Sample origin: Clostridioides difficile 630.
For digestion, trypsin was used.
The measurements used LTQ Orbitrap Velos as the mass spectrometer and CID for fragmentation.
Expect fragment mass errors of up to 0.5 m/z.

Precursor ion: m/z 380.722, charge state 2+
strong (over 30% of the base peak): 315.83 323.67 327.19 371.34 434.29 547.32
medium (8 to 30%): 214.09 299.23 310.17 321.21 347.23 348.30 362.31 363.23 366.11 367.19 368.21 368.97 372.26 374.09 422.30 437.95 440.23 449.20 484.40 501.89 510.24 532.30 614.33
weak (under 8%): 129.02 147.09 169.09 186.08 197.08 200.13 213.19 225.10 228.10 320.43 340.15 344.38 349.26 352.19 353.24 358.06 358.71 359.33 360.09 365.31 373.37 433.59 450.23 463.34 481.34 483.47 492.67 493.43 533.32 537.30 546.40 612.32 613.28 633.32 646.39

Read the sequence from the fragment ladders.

The neutral mass is 759.429 Da for the 2+ precursor at m/z 380.722.

The y series is read from the C-terminus and starts from water plus a proton (19.018):
y1 147.09: +128.07 = K/Q
y2 321.21: +174.12 = C(+71.04)
y3 434.29: +113.08 = L/I
y4 547.32: +113.03 = L/I
y5 646.39: +99.07 = V
From the final y ion to the whole peptide (MH+): 114.05 = perhaps N, or G + G

b series | from N-terminus | start H+ (1.007):
b ion 214.09: +213.08 = possibly G + R, or N + V
b ion 327.19: +113.10 = L/I
b ion 440.23: +113.04 = L/I
b ion 614.33: +174.10 = C(+71.04)
Step from the final b ion to the whole peptide (MH+ - H2O): 128.10 = K/Q

Result: <114.05>VLLC[+71.0371](K/Q), incomplete where a mass is shown. Each L may be isoleucine.

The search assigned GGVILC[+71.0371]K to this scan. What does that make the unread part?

GG accounts for the 114.05 gap (calc. 114.043).
The peptide's calculated mass is 759.431 Da.

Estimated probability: 0.99
Interpreted peaks:
| m/z | ion |
|---|---|
| 147.09 | y1 |
| 186.08 | a3 |
| 214.09 | b3 |
| 299.23 | a4 |
| 321.21 | y2 |
| 323.67 | y5++ |
| 327.19 | b4 |
| 371.34 | prec-H2O++ |
| 422.30 | b5-H2O |
| 434.29 | y3 |
| 440.23 | b5 |
| 547.32 | y4 |
| 614.33 | b6 |
| 646.39 | y5 |